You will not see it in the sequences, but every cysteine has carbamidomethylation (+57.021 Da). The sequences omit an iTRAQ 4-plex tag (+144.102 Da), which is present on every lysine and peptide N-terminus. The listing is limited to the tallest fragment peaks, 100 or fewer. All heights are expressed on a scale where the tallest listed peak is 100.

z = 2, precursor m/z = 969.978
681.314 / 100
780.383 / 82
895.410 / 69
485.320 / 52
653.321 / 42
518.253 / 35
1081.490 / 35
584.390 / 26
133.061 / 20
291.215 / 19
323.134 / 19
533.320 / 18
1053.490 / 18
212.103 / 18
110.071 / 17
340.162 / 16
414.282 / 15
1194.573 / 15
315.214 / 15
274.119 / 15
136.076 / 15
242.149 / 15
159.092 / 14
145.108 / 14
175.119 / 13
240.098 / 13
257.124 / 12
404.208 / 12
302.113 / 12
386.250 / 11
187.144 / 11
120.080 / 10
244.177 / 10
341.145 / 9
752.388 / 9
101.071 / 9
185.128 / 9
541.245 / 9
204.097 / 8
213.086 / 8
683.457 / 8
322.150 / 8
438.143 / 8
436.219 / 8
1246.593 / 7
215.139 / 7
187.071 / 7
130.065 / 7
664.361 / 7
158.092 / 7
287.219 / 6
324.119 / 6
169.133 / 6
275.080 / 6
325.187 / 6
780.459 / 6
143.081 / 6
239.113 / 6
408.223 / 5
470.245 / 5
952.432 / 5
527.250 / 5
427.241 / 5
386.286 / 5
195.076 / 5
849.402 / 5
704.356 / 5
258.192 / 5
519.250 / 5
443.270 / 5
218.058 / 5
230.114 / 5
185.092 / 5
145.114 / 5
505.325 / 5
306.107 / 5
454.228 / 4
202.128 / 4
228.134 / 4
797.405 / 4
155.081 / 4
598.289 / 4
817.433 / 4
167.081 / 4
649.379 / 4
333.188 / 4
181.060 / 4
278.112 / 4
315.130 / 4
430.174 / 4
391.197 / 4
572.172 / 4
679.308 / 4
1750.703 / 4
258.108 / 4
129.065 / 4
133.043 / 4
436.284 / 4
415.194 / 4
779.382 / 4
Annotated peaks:
y1: 133.061
y2: 204.097
b1: 244.177
b2: 404.208
b3: 518.253
b4: 681.314
b5: 780.383
b6: 895.410
b7: 1081.490
b8: 1194.573
y2-NH3: 187.071
y3-H2O: 257.124
y3-NH3: 258.108
a4: 653.321
a5: 752.388
a7: 1053.490
int CNY: 438.143
imm Q: 101.071
imm C(cam): 133.043
imm Y: 136.076
imm W: 159.092
cleaved tag: 145.108
Best match: VCNYVN[Deamidated]WIQQTIAAN, 0.99
Modified residues: deamidation on N6; Elemental formula: C83[13C]3H131N22[15N]O26S; Monoisotopic mass: 1937.9427 Da; Intensity explained: 46%; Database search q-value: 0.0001; Source protein: Trypsin (P00761); Residues: 217-231; Protein's organism: Sus scrofa; Precursor neutral mass: 1937.941 Da

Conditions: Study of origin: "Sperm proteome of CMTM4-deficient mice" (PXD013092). Sampled organism(s): Mus musculus. Conditions of this sample: material: sperm; itraq mix: Cmtm4 knockout and wild type. The protein sample was treated with trypsin for digestion. MS used: Q Exactive.